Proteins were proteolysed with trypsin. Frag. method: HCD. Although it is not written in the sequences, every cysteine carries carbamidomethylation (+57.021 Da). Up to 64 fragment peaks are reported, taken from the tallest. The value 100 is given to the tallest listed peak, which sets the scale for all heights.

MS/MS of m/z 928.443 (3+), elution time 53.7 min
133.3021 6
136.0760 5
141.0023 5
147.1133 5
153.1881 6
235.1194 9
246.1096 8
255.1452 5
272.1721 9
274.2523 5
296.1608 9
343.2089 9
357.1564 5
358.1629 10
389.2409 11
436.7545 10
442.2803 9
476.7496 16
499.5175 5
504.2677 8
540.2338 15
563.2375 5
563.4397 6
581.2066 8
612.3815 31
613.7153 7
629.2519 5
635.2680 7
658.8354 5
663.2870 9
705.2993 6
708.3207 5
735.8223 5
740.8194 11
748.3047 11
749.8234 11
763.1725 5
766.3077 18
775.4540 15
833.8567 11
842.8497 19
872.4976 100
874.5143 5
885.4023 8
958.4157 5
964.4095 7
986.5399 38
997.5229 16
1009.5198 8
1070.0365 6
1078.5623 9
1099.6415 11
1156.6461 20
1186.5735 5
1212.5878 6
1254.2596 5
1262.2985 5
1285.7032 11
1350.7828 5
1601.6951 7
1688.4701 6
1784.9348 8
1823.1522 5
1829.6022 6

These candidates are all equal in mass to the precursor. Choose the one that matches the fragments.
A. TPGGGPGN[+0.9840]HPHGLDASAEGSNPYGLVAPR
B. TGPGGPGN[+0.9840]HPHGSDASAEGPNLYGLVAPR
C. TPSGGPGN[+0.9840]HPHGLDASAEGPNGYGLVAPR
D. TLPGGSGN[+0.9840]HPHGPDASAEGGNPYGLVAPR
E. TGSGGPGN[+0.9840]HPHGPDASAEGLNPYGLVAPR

Best fit: E
A count of matched b and y ions gives 8 for A, 11 for B, 6 for C, 9 for D and 19 for E.

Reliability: very high
Ions assigned:
imm. Y: 136.0760
int HP: 235.1194
b3: 246.1096
y2-NH3: 255.1452
y2: 272.1721
y3: 343.2089
y8(2+): 436.7545
y4: 442.2803
y6: 612.3815
b8: 629.2519
b14(2+): 635.2680
b16-H2O(2+): 705.2993
b17-H2O(2+): 740.8194
b9-H2O: 748.3047
b17(2+): 749.8234
b9: 766.3077
y7: 775.4540
b19-H2O(2+): 833.8567
b19(2+): 842.8497
y8: 872.4976
y9: 986.5399
y20(2+): 1009.5198
y10: 1099.6415
y11: 1156.6461
y24(2+): 1212.5878
y12: 1285.7032